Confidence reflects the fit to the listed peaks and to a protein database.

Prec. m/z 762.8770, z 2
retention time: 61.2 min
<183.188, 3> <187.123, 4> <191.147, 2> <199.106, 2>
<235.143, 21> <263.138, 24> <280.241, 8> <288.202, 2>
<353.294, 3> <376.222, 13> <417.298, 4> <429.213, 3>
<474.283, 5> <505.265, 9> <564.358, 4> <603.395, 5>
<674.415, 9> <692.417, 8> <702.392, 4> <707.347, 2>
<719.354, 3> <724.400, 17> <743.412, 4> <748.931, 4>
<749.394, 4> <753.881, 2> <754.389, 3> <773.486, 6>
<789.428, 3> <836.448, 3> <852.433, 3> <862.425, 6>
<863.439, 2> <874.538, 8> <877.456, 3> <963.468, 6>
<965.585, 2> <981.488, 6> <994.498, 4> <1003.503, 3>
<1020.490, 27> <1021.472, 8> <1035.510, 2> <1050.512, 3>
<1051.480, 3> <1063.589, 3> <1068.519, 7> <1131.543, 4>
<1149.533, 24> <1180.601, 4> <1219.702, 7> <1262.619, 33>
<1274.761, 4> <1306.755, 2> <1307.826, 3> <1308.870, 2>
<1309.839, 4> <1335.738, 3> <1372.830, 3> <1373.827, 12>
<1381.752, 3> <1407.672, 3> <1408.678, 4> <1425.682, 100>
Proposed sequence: VYLEGTC(cam)VEWLR
Match confidence: 99%
Molecular formula: C69H105N17O20S; Theoretical neutral mass: 1523.7443 Da; Precursor mass error: -3.1 ppm; Share of listed intensity explained: 58%; Measured neutral mass: 1523.739 Da; Order not shown by the fragments: V8-E9, L11-R12
Ion assignments: 288.202 -> y_2, 474.283 -> y_3, 702.392 -> y_5, 862.425 -> y_6, 963.468 -> y_7, 1020.490 -> y_8, 1149.533 -> y_9, 1262.619 -> y_10, 1425.682 -> y_11, 263.138 -> b_2, 376.222 -> b_3, 505.265 -> b_4, 1051.480 -> b_9, 1407.672 -> y_11-18, 235.143 -> a_2, 429.213 -> internal-EWL, 1408.678 -> y_11-18 13C

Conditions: The sample is from Homo sapiens. Sample conditions: strain: BT-474; material: cultured breast cancer cells; extract: full proteome, hydrophilic strong anion exchange fractionation; fraction: 19. Peptides were fragmented with HCD.